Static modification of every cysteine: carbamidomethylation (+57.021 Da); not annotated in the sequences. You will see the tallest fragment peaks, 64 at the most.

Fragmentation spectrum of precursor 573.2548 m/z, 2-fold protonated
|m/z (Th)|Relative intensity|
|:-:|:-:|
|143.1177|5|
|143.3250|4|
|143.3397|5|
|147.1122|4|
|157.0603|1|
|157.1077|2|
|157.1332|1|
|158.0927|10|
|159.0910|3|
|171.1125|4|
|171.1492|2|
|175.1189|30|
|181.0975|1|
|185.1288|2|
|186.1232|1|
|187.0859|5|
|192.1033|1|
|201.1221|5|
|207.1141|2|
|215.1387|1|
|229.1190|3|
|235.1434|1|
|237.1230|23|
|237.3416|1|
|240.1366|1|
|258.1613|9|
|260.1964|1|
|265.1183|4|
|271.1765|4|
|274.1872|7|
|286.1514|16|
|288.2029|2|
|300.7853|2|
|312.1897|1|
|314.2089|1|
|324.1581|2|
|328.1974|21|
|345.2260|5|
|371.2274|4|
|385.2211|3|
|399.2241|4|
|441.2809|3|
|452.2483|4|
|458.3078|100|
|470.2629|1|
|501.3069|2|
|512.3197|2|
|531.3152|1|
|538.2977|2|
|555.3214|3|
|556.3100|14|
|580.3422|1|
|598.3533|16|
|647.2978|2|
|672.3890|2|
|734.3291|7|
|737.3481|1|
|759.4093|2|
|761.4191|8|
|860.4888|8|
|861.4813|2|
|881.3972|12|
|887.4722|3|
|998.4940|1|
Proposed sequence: TYFSEEDVR
Conf.: probable, 90%
PTMs: none; Formula: C50H72N12O19; Calculated monoisotopic mass: 1144.5037 Da; Bonds covered: 5 of 8; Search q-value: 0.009; Precursor neutral mass: 1144.495 Da; Residues whose order the peaks leave open: T1-Y2, E5-D7
Assignments:
157.1077 → y1-H2O
158.0927 → y1-NH3
175.1189 → y1
237.1230 → a2
265.1183 → b2
274.1872 → y2
324.1581 → y5^2
647.2978 → y5
734.3291 → y6
881.3972 → y7
Probable co-eluting peptide: VWVYPPEKK, charge 2, m/z 573.32; its peaks: y1 147.1122, b3 385.2211, y4 501.3069, y5 598.3533, y6 761.4191, y7 860.4888

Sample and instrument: The material is from Rattus norvegicus. Experimental condition: strain: Sprague-Dawley; material: liver; treatment: disulfiram; dose: 100 mg/kg body weight; medium: standard diet; time: 12 weeks. The proteins were cleaved with trypsin. Instrument used: Q Exactive. Fragmentation used: HCD.